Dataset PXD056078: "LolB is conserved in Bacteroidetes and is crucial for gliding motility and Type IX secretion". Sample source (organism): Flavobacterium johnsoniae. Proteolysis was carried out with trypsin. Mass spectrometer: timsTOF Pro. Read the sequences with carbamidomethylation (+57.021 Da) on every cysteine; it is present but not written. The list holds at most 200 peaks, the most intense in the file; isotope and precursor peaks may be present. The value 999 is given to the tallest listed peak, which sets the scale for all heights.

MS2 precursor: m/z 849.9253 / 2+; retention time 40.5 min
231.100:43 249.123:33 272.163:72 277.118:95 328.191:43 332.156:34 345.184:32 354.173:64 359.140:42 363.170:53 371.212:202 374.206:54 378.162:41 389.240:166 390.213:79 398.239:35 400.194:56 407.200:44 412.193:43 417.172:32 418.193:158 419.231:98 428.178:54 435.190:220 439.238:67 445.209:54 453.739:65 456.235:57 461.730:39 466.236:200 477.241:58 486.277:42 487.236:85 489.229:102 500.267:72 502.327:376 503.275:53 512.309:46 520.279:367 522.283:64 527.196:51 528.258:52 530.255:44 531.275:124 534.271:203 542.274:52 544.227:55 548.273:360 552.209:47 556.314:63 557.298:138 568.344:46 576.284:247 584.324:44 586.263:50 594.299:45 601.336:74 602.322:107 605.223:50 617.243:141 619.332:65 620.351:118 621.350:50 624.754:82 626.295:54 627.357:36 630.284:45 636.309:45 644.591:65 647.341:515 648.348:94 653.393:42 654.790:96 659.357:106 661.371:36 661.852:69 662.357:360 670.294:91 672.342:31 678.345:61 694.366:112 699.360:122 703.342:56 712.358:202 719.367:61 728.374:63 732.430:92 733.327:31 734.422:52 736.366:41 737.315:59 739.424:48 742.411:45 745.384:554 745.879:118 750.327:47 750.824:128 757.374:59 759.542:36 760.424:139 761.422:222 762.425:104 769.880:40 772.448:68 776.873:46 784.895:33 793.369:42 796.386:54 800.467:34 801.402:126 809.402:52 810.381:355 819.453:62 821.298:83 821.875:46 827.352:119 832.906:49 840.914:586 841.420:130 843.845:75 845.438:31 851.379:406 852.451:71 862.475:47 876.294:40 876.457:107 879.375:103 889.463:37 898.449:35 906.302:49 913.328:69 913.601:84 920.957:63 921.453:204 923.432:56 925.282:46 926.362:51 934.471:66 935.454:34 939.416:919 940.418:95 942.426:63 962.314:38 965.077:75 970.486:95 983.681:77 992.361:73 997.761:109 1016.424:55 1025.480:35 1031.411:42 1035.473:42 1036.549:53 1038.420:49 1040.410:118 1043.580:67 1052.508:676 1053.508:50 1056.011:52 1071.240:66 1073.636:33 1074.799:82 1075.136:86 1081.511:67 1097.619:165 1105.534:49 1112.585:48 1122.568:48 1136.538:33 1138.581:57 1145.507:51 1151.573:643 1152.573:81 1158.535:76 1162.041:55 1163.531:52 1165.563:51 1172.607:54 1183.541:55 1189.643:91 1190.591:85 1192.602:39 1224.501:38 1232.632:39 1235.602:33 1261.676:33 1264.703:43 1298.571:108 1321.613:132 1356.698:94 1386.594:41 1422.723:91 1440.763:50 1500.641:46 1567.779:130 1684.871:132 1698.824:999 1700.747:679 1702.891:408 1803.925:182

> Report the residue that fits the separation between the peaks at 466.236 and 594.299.
The gap is 128.063, which matches glutamine (Q), residue mass 128.059.

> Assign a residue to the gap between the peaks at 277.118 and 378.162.
The step is 101.044; threonine (T) has residue mass 101.048 and matches it.

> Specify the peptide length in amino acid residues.
Its length is 15 residues.

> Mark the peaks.
y4 at 466.236 | y5 +Q at 594.299 | y7 +DT at 810.381 | y8 +E at 939.416 | y9 +L at 1052.508 | y10 +V at 1151.573 | y10++ at 576.284 | y13 +TGI at 1422.723 | b2 +FE at 277.118 | b3 +T at 378.162 | b4 +G at 435.190 | b5 +I at 548.273 | b6 +V at 647.341 | b7 +L at 760.424 | b8 +E at 889.463 | b10 +DT at 1105.534 | y9-NH3 at 1035.473 | y13-NH3++ at 703.342 | b4-H2O at 417.172 | b5-H2O at 530.255 | b7-H2O at 742.411 | a2 at 249.123 | a5 at 520.279 | a7 at 732.430 | precursor-H2O++ at 840.914 | int(TGI) at 272.163 | b6 isotope at 648.348 | precursor-H2O++ isotope at 841.420 | y8 isotope at 940.418 | y9 isotope at 1053.508 | y10 isotope at 1152.573

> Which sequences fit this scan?
FETGIVLEDTQSGFR
Estimated confidence: very strong

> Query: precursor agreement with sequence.
The expected m/z is 849.9203, making the error +5.9 ppm.

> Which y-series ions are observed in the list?
y4, y5, y7, y8, y9, y10 and y13.